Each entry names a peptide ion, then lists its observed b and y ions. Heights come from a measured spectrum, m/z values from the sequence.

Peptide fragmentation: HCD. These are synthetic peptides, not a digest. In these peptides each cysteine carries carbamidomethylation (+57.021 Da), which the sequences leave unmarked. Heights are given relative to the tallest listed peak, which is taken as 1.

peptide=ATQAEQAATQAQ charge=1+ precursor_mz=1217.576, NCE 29
- 1071.506;0.240 b11
- 1045.491;0.012 y10
- 1000.469;0.145 b10
- 917.432;0.011 y9
- 872.411;0.263 b9
- 846.395;0.033 y8
- 771.363;0.653 b8
- 717.353;0.138 y7
- 700.326;1.000 b7
- 629.289;0.462 b6
- 589.294;0.234 y6
- 518.257;0.193 y5
- 501.230;0.440 b5
- 447.220;0.166 y4
- 372.188;0.561 b4
- 346.172;0.113 y3
- 301.151;0.341 b3
- 218.114;0.091 y2
- 173.092;0.026 b2
- 147.076;0.045 y1

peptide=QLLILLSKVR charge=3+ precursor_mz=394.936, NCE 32
- 828.567;0.068 y7
- 715.482;0.481 y6
- 602.398;0.722 y5
- 489.314;1.000 y4
- 468.318;0.015 b4
- 414.787;0.108 y7++
- 402.282;0.158 y3
- 358.245;0.214 y6++
- 355.234;0.036 b3
- 301.703;0.126 y5++
- 274.187;0.102 y2
- 245.161;0.063 y4++
- 242.150;0.023 b2
- 175.119;0.159 y1

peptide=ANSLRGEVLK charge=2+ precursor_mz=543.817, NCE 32
- 1015.589;0.016 y9
- 940.521;0.737 b9
- 901.547;0.115 y8
- 827.437;1.000 b8
- 814.515;0.030 y7
- 728.369;0.622 b7
- 701.430;0.026 y6
- 599.326;0.012 b6
- 545.329;0.049 y5
- 542.305;0.062 b5
- 508.298;0.141 y9++
- 488.308;0.006 y4
- 470.764;0.009 b9++
- 451.277;0.070 y8++
- 414.222;0.041 b8++
- 407.761;0.011 y7++
- 386.203;0.005 b4
- 364.688;0.071 b7++
- 359.265;0.114 y3
- 273.119;0.043 b3
- 260.197;0.401 y2
- 186.087;0.123 b2
- 147.113;0.867 y1

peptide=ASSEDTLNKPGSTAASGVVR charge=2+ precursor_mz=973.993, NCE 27
- 1772.866;0.022 b19
- 1356.759;0.028 y14
- 1243.675;0.145 y13
- 1129.632;0.116 y12
- 1001.537;1.000 y11
- 946.448;0.104 b9
- 904.485;0.039 y10
- 894.958;0.048 y18++
- 818.353;0.073 b8
- 786.921;0.054 y16++
- 760.431;0.035 y8
- 729.407;0.152 y15++
- 704.310;0.064 b7
- 678.883;0.024 y14++
- 622.341;0.031 y13++
- 591.226;0.053 b6
- 517.309;0.017 y5
- 490.178;0.022 b5
- 430.277;0.031 y4
- 274.187;0.017 y2
- 175.119;0.071 y1

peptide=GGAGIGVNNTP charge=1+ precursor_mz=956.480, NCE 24
- 841.416;1.000 b10
- 740.369;0.197 b9
- 626.326;0.151 b8
- 512.283;0.130 b7

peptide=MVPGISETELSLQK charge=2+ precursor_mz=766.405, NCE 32
- 1301.695;0.234 y12
- 1204.642;0.223 y11
- 1147.620;0.095 y10
- 1034.536;0.519 y9
- 947.504;0.146 y8
- 818.462;0.176 y7
- 717.414;0.084 y6
- 700.885;0.010 y13++
- 651.351;1.000 y12++
- 588.372;0.102 y5
- 574.314;0.008 y10++
- 498.274;0.011 b5
- 475.287;0.150 y4
- 388.255;0.073 y3
- 385.190;0.011 b4
- 275.171;0.093 y2
- 231.116;0.104 b2
- 147.113;0.098 y1

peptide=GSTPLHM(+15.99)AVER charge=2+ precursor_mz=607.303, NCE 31
- 1069.546;0.010 y9
- 1039.488;0.013 b10
- 968.498;0.309 y8
- 910.445;0.013 b9
- 871.445;0.086 y7
- 811.377;0.009 b8
- 758.361;0.259 y6
- 740.340;0.023 b7
- 621.302;0.187 y5
- 593.304;0.055 b6
- 578.793;0.014 y10++
- 535.277;0.195 y9++
- 484.753;1.000 y8++
- 474.267;0.132 y4
- 456.245;0.019 b5
- 436.226;0.070 y7++
- 403.230;0.045 y3
- 379.684;0.295 y6++
- 370.673;0.010 b7++
- 343.161;0.012 b4
- 304.162;0.038 y2
- 246.108;0.013 b3
- 175.119;0.129 y1
- 145.061;0.017 b2